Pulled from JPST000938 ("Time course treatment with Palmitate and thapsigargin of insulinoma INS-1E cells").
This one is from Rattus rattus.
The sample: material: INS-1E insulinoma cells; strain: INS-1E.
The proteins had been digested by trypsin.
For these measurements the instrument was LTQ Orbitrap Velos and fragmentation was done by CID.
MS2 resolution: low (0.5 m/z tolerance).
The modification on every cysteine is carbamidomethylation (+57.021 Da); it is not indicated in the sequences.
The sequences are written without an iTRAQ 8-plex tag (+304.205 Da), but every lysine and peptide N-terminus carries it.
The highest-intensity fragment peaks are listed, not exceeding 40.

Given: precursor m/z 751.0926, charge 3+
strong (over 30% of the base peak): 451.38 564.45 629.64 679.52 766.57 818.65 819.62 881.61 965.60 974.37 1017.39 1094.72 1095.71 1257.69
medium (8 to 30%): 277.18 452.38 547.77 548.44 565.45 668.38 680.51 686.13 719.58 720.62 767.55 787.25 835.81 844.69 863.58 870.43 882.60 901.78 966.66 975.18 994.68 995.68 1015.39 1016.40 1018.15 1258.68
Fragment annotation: {"b5": 818.65, "y1": 451.38, "y5": 881.61, "b7": 1094.72, "y2": 564.45, "b8++": 629.64, "y3": 679.52, "y4": 766.57, "b7 isotope": 1095.71, "b5 isotope": 819.62, "b8": 1257.69, "b6": 965.60, "y5 isotope": 882.60, "b9++": 686.13, "b11++": 787.25, "b4": 719.58, "y5-H2O": 863.58, "b7++": 547.77, "b12++": 844.69, "b8 isotope": 1258.68, "y6": 994.68, "y2 isotope": 565.45, "b12-H2O++": 835.81, "y4 isotope": 767.55, "b6 isotope": 966.66, "y1 isotope": 452.38, "y3 isotope": 680.51, "y6 isotope": 995.68, "b4 isotope": 720.62}
Peptide: SLTLVFEYLDSDLK, 99%
Modifications: only the fixed ones; Formula: C90[13C]14H167N21[15N]2O31; Calculated monoisotopic mass: 2250.2609 Da; Intensity explained: 82%; Backbone bonds with an ion: 10 of 13; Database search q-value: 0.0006; Protein match: Cyclin-dependent kinase 18 (Cdk18, O35832); Protein positions: 191-204